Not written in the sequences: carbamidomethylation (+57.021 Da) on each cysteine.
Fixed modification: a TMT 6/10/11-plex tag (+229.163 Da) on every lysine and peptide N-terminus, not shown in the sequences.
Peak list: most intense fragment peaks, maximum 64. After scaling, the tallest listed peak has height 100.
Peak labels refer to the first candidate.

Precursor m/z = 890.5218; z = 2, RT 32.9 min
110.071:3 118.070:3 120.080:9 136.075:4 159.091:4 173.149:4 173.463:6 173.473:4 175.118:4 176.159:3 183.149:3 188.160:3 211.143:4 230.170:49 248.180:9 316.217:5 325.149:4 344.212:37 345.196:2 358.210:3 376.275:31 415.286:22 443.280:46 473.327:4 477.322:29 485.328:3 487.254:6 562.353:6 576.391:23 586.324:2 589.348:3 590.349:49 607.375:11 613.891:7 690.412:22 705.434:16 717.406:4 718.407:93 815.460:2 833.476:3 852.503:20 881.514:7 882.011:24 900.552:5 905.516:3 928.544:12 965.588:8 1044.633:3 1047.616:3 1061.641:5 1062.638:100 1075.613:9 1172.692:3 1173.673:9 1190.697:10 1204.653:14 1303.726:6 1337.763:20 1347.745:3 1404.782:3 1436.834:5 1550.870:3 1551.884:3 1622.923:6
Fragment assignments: y1 +K = 376.275; y2 +T = 477.322; y3 +V = 576.391; y4 +E = 705.434; y5 +F = 852.503; y6 +L = 965.588; y7 +P = 1062.638; y8 +Q = 1190.697; y9 +F = 1337.763; y10 +V = 1436.834; b1 +N = 344.212; b2 +V = 443.280; b3 +F = 590.349; b4 +Q = 718.407; b5 +P = 815.460; b6 +L = 928.544; b7 +F = 1075.613; b8 +E = 1204.653; b9 +V = 1303.726; b10 +T = 1404.782; y7-H2O = 1044.633; y8-H2O = 1172.692; y8-NH3 = 1173.673; a1 = 316.217; a2 = 415.286; a3 = 562.353; a4 = 690.412; a6 = 900.552; a7 = 1047.616; prec-H2O²⁺ = 881.514; prec-NH3²⁺ = 882.011; int(PL-CO) = 183.149; int(PL) = 211.143; int(PLF) = 358.210; int(PLFE) = 487.254; int(PLFEV) = 586.324; immonium F = 120.080; whole tag = 230.170
Candidate: NVFQPLFEVTK
Estimated probability: 0.99
Precursor mass error: -2.6 ppm
Explained intensity: 87%
Bond coverage: 10 of 10
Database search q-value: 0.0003
Source protein: AMP deaminase (CTHT_0003200, G0RZJ7)
Taxon: Chaetomium thermophilum
Stretches of unproven order: none

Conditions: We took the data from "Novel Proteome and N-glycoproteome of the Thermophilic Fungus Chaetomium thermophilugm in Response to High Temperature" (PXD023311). Species sampled: Thermochaetoides thermophila. Cleavage enzyme: trypsin. Spectra were recorded on Q Exactive Plus using HCD fragmentation.